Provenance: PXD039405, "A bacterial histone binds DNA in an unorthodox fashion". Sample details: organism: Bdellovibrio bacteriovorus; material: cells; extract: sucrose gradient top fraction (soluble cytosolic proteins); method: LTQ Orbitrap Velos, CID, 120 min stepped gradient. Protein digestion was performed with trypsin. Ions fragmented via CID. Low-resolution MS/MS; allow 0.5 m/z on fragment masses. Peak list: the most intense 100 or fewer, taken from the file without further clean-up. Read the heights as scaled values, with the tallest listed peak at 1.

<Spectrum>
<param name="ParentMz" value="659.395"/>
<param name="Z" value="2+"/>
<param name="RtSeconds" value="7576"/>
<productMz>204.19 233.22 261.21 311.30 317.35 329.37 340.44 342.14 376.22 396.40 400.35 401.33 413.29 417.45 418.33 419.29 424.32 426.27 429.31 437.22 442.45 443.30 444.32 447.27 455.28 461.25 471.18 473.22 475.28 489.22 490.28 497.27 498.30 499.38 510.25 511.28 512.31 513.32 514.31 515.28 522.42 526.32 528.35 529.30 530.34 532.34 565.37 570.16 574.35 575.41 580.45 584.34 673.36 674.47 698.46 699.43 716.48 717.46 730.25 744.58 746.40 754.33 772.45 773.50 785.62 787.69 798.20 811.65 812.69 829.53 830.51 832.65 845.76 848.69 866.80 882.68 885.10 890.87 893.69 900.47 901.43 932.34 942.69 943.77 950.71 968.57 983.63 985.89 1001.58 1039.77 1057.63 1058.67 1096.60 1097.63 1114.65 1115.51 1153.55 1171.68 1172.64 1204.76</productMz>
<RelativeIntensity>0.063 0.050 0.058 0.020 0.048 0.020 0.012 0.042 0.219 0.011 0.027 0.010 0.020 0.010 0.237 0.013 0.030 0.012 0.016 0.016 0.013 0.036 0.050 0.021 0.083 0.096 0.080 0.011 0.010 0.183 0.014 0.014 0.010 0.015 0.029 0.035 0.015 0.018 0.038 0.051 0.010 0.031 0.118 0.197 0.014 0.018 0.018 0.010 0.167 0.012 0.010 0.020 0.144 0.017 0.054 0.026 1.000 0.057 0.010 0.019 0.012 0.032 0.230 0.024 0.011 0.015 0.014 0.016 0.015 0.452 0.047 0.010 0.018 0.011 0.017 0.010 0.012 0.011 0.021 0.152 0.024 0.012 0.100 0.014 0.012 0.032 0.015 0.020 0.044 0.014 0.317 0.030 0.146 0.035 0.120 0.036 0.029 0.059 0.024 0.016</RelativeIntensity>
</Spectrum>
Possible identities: {"LFDLLAVQTIGK": "99%"}
Calculated mass: 1316.7704 Da
Intensity explained: 79%
Bond coverage: 10 of 11
Residues the ladder does not order: L1-F2
Fragment assignments:
204.19  y2+
233.22  a2+
261.21  b2+
317.35  y3+
376.22  b3+
400.35  y4-H2O+
401.33  y4-H2O+ isotope
418.33  y4+
419.29  y4+ isotope
461.25  a4+
471.18  b4-H2O+
489.22  b4+
490.28  b4+ isotope
528.35  y5-H2O+
529.30  y5-NH3+ or y10++
574.35  a5+
584.34  b5-H2O+
673.36  b6+
674.47  b6+ isotope
698.46  y7-H2O+
716.48  y7+
717.46  y7+ isotope
772.45  b7+
773.50  b7+ isotope
829.53  y8+
830.51  y8+ isotope
900.47  b8+
901.43  b8+ isotope
942.69  y9+
943.77  y9+ isotope
1001.58  b9+
1057.63  y10+
1058.67  y10+ isotope
1096.60  b10-H2O+
1114.65  b10+
1115.51  b10+ isotope
1171.68  b11+
1172.64  b11+ isotope